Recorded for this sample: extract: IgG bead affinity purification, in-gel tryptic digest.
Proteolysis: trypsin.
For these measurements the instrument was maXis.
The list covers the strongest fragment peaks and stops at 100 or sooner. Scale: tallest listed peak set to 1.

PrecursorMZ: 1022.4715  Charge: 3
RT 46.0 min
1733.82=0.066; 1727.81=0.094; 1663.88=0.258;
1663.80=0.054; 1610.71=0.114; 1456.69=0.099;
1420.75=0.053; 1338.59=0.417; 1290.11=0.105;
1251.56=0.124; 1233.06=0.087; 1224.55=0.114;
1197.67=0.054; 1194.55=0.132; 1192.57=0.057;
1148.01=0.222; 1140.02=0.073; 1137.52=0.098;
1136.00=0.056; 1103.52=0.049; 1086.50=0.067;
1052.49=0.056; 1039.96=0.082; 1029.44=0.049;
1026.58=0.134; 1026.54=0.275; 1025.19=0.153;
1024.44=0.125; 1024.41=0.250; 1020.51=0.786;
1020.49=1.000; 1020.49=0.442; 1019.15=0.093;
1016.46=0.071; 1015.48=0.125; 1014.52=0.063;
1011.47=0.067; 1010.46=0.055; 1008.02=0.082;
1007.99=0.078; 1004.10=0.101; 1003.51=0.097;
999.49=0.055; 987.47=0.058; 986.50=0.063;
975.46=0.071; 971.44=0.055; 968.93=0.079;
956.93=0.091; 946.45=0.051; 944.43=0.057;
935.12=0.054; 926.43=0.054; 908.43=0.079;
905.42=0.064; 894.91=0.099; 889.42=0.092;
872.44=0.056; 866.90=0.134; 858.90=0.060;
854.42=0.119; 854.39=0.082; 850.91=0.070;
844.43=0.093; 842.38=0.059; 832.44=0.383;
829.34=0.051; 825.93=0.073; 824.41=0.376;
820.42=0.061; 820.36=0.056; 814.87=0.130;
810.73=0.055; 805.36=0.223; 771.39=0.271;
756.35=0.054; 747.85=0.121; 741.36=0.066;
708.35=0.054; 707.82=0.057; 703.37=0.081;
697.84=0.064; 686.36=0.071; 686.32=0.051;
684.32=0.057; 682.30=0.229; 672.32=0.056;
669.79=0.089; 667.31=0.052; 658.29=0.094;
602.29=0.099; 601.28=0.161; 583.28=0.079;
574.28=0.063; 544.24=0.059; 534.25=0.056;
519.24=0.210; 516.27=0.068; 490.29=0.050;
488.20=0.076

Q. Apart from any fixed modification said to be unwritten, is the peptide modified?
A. The answer is no.

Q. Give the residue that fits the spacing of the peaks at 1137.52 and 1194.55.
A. Subtraction gives 57.03, which matches the residue mass of glycine (G) (57.02).

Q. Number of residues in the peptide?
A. The peptide is 28 residues long.

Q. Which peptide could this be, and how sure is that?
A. EETQIGLTDNNQIDGVSGGNQNVYQEDK [99%]

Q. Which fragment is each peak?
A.
- 1338.59: y12
- 771.39: b7
- 682.30: y5
- 805.36: y15 2+
- 1148.01: y21 2+
- 519.24: y4
- 601.28: b5
- 1194.55: y10
- 1251.56: y11
- 747.85: y14 2+
- 854.42: b8-H2O
- 1224.55: y23-NH3 2+
- 1610.71: b15-H2O
- 1456.69: b13
- 1137.52: y9
- 1727.81: b16
- 658.29: b6
- 669.79: y12 2+
- 1233.06: y23 2+
- 1039.96: y19 2+
- 583.28: b5-H2O
- 488.20: b4
- 1016.46: prec-H2O 3+
- 987.47: b9
- 872.44: b8

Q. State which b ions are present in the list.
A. b4, b5, b6, b7, b8, b9, b13 and b16.